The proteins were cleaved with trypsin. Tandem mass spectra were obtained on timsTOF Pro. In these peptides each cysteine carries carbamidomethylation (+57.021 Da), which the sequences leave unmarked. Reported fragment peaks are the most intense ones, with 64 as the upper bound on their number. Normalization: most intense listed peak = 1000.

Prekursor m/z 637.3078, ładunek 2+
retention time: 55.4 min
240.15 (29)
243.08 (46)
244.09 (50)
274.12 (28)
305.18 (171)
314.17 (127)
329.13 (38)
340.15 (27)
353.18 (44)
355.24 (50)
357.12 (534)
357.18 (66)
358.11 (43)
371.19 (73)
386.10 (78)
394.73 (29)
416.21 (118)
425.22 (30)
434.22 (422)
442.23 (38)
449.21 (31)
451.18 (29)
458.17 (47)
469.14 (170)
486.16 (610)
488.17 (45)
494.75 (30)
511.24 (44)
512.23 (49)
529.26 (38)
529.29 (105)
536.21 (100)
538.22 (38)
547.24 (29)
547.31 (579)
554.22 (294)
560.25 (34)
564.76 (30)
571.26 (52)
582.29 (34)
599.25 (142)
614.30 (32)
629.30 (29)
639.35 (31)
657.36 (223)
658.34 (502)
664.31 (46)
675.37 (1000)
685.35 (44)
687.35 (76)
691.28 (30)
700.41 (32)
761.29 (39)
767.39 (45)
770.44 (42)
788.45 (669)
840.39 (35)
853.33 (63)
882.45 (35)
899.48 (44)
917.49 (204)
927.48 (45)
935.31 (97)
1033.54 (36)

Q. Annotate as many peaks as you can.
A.
305.18  y3
434.22  y4
547.31  y5
675.37  y6
788.45  y7
394.73  y7^2
917.49  y8
243.08  b2
357.12  b3
486.16  b4
599.25  b5
840.39  b7
416.21  y4-H2O
529.29  y5-H2O
657.36  y6-H2O
658.34  y6-NH3
770.44  y7-H2O
899.48  y8-H2O
469.14  b4-NH3
329.13  a3
571.26  a5
244.09  int(NE)
314.17  int(IEA)
357.18  int(NEI)
371.19  int(EIQ)
442.23  int(QIEA)

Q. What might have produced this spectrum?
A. [-17.0265]-QMNEIQIEASK (secure)

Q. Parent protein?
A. Leucine-rich repeat-containing protein DDB_G0290503 isoform X1 (LOC106569441, A0ABM3CUI0, Salmo salar), residues 1038 to 1048.

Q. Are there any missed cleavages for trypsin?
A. No missed cleavages.

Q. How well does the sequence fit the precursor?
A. Calc. m/z 637.3083, error -0.7 ppm.

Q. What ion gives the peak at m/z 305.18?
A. m/z 305.18 is y3: the last 3 residues (ASK), charge 1+.